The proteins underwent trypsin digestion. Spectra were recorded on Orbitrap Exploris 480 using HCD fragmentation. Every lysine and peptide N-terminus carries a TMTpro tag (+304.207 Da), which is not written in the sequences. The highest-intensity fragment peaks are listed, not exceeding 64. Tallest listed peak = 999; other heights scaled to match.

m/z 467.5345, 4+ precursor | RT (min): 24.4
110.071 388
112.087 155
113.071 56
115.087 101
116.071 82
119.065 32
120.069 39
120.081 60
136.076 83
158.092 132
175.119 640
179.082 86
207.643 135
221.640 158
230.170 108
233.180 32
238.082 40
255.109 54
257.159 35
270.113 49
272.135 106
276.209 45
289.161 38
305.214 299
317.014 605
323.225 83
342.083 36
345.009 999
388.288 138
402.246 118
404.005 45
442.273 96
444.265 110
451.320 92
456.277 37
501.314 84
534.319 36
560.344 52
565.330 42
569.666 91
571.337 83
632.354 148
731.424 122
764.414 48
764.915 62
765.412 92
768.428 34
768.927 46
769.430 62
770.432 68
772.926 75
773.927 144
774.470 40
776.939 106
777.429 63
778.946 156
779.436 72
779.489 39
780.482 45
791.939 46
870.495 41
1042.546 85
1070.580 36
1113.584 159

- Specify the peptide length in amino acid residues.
  11 amino acid residues.

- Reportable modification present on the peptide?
  Nope.

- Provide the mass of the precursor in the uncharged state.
  Neutral mass = 4 × (m/z − 1.00728) = 1866.109 Da.

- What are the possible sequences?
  {"KAGDRVMVLNR": "99%"}

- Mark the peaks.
  112.087,Imm-R-17
158.092,y_1-17
175.119,y_1
272.135,y_2-17
289.161,y_2
305.214,cleaved tag
402.246,y_3
444.265,y_7^2
456.277,b_7^3
501.314,y_4
560.344,b_5-17^2
632.354,y_5
731.424,y_6
870.495,y_7-17
1042.546,y_9-17
1113.584,y_10-17

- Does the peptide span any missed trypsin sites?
  The enzyme failed to cut after K1 and R5, giving a count of 2.

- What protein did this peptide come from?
  Synaptic vesicle membrane protein VAT-1 homolog (VAT1, Q99536), residues 129 to 139.